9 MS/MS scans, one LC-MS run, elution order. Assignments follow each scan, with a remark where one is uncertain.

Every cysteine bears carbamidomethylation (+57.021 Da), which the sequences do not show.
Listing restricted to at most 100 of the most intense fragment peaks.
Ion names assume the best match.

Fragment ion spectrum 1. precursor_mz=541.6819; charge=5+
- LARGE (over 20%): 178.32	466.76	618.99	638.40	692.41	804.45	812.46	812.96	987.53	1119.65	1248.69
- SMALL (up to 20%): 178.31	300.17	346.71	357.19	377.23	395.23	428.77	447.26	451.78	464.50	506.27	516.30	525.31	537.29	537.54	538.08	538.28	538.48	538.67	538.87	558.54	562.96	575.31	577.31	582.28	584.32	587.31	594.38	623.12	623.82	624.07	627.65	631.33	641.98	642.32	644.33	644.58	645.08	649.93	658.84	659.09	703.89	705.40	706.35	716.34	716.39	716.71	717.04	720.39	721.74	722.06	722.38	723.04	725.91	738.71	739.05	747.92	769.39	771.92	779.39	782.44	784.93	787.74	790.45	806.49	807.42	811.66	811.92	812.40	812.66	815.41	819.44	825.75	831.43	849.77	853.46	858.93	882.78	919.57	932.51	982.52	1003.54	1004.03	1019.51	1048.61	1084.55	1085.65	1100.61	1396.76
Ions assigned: y18^3 = 587.31; y20^2 = 1003.54; z7 = 782.44; z15^2 = 771.92; z17^3 = 562.96; z22^3 = 738.71; z23^3 = 787.74; z24^3 = 825.75; c7 = 716.34; c8 = 815.41; c10 = 1019.51; c12^2 = 582.28; c16^2 = 779.39; c20^3 = 641.98; c23^3 = 769.39; c26^3 = 849.77; precursor-18^5 = 538.08; precursor-17^5 = 538.28; precursor-17^5+i = 538.48; precursor-17^5+2i = 538.67; precursor-17^5+3i = 538.87; c20^3+i = 642.32; z22^3+i = 739.05
Sequence: GGVNFSHVFGSGLPPSASAHRPELAGR (probable)
Share of listed intensity explained: 16%

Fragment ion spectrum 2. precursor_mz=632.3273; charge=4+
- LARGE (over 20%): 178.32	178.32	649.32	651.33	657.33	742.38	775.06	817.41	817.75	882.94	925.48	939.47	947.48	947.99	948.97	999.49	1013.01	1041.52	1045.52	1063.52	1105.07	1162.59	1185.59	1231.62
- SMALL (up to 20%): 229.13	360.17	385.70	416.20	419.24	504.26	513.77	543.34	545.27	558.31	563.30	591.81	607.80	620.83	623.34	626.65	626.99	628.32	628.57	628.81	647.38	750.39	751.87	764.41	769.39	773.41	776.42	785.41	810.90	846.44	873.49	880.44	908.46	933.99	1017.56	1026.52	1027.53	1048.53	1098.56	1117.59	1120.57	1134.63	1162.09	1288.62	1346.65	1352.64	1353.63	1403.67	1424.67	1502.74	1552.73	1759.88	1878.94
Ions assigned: y3 = 419.24; y6 = 785.41; z6 = 769.39; z9 = 1026.52; z9^2 = 513.77; z10^2 = 563.30; z11^2 = 591.81; b4 = 416.20; b12^2 = 607.80; b19 = 1878.94; c5 = 504.26; c6 = 651.33; c7 = 764.41; c9 = 908.46; c10 = 1045.52; c12 = 1231.62; z9+1 = 1027.53
Sequence: MGNLAFLGSHSVNGVSGLHTQLMR (probable)
Share of listed intensity explained: 16%

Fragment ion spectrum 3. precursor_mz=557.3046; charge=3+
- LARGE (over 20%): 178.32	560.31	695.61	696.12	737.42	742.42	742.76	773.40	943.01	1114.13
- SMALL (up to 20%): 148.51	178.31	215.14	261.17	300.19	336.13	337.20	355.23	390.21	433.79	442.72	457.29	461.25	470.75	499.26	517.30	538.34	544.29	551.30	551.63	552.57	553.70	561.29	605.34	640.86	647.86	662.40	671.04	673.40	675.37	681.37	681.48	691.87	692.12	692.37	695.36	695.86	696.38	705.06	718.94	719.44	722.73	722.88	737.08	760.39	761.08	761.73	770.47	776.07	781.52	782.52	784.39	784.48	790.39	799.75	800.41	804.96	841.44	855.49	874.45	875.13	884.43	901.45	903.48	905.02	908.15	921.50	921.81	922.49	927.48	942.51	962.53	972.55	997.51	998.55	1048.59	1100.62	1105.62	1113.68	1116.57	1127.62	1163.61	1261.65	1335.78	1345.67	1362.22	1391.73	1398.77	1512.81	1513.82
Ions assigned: y3 = 390.21; y4 = 461.25; y5 = 560.31; y6 = 673.40; y6^2 = 337.20; z5 = 544.29; z7 = 770.47; z12 = 1335.78; b8 = 884.43; b9 = 997.51; c3 = 336.13; c7 = 773.40; c8 = 901.45; c10 = 1127.62; c13 = 1398.77; c14 = 1512.81; b7-64 = 692.37; precursor-18^3 = 551.30; precursor-17^3 = 551.63; c14+i = 1513.82
Sequence: NM(+15.99)GLPINQLIVATNR (confident)
Share of listed intensity explained: 18%

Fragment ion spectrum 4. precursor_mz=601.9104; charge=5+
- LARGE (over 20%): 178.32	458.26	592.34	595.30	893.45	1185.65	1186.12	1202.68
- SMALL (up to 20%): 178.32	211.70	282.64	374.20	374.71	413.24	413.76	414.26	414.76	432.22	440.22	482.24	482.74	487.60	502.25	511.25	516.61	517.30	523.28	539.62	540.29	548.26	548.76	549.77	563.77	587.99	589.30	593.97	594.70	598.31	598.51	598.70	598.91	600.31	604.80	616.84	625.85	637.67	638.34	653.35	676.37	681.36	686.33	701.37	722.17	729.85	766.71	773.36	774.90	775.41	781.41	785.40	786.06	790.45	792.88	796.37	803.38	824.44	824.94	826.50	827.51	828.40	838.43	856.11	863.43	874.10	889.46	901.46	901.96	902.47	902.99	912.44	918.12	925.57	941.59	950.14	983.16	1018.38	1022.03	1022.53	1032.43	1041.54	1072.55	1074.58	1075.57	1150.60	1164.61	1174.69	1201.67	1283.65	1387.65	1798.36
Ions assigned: y9^2 = 440.22; y11^2 = 548.26; y12^2 = 604.80; y13^2 = 686.33; y14^2 = 729.85; y15^2 = 773.36; z9^2 = 432.22; z10^2 = 482.74; b11^2 = 616.84; b12^2 = 681.36; b13^3 = 487.60; b14^3 = 516.61; b17^3 = 637.67; b22^3 = 785.40; c5 = 653.35; c18^2 = 1022.03; c19^2 = 1072.55; c21^2 = 1150.60; c22^2 = 1186.12; c27^3 = 950.14; b9-17^2 = 502.25; precursor-18^5 = 598.31; precursor-17^5 = 598.51; y11^2+i = 548.76; precursor-17^5+i = 598.70; precursor-17^5+2i = 598.91; c18^2+i = 1022.53
Sequence: VRDQHDGLVIVEVSSYLDTGVAHGEPGR (probable)
Share of listed intensity explained: 23%

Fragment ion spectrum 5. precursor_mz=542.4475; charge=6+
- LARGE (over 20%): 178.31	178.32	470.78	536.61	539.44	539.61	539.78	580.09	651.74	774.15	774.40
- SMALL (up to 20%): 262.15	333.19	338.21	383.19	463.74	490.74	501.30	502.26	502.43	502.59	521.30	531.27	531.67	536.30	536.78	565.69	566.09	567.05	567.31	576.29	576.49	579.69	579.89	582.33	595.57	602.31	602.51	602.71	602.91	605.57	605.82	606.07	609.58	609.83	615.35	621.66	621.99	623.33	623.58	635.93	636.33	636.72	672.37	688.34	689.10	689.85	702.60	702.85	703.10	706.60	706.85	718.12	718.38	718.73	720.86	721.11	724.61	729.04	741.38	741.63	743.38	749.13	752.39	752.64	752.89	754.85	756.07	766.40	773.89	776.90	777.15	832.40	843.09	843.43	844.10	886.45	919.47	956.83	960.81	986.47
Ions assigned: y2 = 262.15; y8^2 = 463.74; z3 = 383.19; c5 = 501.30; c6 = 615.35; c7 = 672.37; c8 = 832.40; c10 = 986.47; c15^2 = 754.85; c18^3 = 621.66; c21^3 = 743.38; c24^3 = 843.09; c27^3 = 956.83; b3-18 = 338.21; precursor-18^6 = 539.44; precursor-17^6 = 539.61; precursor-17^6+i = 539.78; c18^3+i = 621.99; c24^3+i = 843.43
Sequence: EIIAGNGCGPNGDHVLLKLDHLGEEVLHSR (probable)
Share of listed intensity explained: 30%

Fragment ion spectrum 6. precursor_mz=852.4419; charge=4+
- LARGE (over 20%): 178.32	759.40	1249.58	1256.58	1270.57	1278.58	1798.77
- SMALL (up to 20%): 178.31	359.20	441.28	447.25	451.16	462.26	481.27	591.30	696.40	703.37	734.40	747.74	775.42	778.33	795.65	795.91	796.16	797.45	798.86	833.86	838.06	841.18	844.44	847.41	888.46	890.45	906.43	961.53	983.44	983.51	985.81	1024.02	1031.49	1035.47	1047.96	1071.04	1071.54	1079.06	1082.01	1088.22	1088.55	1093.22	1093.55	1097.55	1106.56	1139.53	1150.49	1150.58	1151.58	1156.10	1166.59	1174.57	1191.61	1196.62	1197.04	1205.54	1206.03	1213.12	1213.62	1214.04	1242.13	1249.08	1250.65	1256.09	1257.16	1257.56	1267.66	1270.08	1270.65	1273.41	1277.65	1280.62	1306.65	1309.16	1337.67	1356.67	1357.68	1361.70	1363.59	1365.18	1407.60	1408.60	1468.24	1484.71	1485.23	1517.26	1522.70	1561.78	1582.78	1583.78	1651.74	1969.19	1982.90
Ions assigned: y19^2 = 1079.06; y30^4 = 795.65; y31^3 = 1093.55; z6 = 734.40; z12 = 1361.70; z16^2 = 888.46; z19^2 = 1071.04; z20^2 = 1106.56; z21^2 = 1156.10; z22^2 = 1213.12; z25^2 = 1356.67; z31^3 = 1088.22; c5 = 441.28; c8 = 696.40; c9 = 797.45; c11 = 983.51; c12 = 1097.55; c13 = 1196.62; c14 = 1267.66; c21^2 = 1024.02; c22^2 = 1088.55; c24^2 = 1174.57; c26^2 = 1309.16; c27^2 = 1337.67; c30^2 = 1517.26; c31^2 = 1582.78; c32^3 = 1093.22; y30^4+i = 795.91; y30^4+2i = 796.16; z19^2+i = 1071.54
Sequence: AGVPVTPGTEGNVADIHEALTEGDRIGYPVMLK (confident)
Share of listed intensity explained: 25%

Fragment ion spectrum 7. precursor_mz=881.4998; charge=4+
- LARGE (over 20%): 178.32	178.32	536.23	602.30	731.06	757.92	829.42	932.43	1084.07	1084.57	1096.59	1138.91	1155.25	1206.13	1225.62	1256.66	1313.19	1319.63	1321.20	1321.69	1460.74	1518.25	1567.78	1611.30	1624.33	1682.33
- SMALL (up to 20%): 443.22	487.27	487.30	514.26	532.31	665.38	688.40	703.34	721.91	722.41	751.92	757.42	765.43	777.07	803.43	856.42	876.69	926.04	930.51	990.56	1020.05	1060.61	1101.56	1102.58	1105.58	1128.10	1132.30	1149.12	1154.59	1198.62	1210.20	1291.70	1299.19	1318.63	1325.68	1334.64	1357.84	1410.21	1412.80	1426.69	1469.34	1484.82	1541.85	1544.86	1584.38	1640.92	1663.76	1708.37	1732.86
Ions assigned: z12 = 1357.84; z16^2 = 926.04; z17^2 = 990.56; z21^2 = 1210.20; c9 = 1105.58; c12^2 = 722.41; c13 = 1544.86; c18^2 = 1084.07; c18^2+i = 1084.57
Sequence: NDVLELIQYKPITEQVHERPLLVVPPQINK (possible)

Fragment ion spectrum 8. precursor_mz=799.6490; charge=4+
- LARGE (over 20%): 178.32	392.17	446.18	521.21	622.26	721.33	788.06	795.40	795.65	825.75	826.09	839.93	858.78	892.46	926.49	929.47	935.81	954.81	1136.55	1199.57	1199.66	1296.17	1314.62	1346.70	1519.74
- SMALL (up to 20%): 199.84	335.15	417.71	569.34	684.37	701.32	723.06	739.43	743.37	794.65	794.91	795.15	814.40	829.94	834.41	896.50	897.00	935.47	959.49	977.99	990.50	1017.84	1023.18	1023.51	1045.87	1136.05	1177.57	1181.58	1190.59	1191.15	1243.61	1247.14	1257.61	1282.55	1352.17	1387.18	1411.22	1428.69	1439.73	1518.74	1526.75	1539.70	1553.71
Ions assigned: y2 = 335.15; y3 = 392.17; y4 = 521.21; y5 = 622.26; y6 = 721.33; y7 = 834.41; y7^2 = 417.71; y9 = 990.50; y28^3 = 1023.18; z17^2 = 839.93; z21^2 = 1136.05; z24^2 = 1314.62; z28^3 = 1017.84; b23^2 = 1181.58; c6 = 569.34; c7 = 684.37; c9 = 926.49; c11 = 1243.61; c13 = 1518.74; c25^2 = 1296.17; c26^2 = 1346.70; c27^2 = 1411.22; c28^2 = 1439.73; c29^2 = 1519.74; y22-18^2 = 1199.57; precursor-18^4 = 795.15; precursor-18^4+i = 795.40; precursor-18^4+2i = 795.65; y28^3+i = 1023.51; z21^2+i = 1136.55
Sequence: AGVPVQDIEMWQFHPTGIAGAGVLVTEGCR (probable)
Share of listed intensity explained: 48%

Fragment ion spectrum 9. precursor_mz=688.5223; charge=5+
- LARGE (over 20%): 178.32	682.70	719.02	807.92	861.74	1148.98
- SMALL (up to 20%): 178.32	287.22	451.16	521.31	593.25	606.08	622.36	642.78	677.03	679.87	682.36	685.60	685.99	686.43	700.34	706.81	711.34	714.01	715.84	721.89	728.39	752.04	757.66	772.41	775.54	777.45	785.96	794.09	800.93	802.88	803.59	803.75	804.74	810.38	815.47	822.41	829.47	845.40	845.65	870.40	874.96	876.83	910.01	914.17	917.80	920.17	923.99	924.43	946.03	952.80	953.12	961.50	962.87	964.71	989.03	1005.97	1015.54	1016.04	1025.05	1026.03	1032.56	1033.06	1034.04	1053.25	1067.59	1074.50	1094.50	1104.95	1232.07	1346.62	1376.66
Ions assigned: y19^3 = 719.02; y20^3 = 752.04; z14^2 = 870.40; b11^2 = 593.25; b12^2 = 642.78; b14^2 = 706.81; c18^2 = 924.43; c19^2 = 1005.97; c20^2 = 1074.50; c23^2 = 1232.07; c30^3 = 1094.50
Sequence: DAHPMAVM(+15.99)CGVVGALSAFYHDSLDINNPQHR (possible) or DAHPM(+15.99)AVMCGVVGALSAFYHDSLDINNPQHR (possible)
Same sequence; the site is what is uncertain.

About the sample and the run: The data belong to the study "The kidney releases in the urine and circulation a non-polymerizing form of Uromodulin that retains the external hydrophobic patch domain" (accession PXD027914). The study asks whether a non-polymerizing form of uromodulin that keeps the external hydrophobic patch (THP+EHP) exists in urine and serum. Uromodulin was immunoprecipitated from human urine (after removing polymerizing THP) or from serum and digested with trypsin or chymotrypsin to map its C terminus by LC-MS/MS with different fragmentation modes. Experimental condition: organism: Homo sapiens; method: Orbitrap Fusion Lumos, trypsin digest, EThcD. The protease used was trypsin. Dissociation method: EThcD.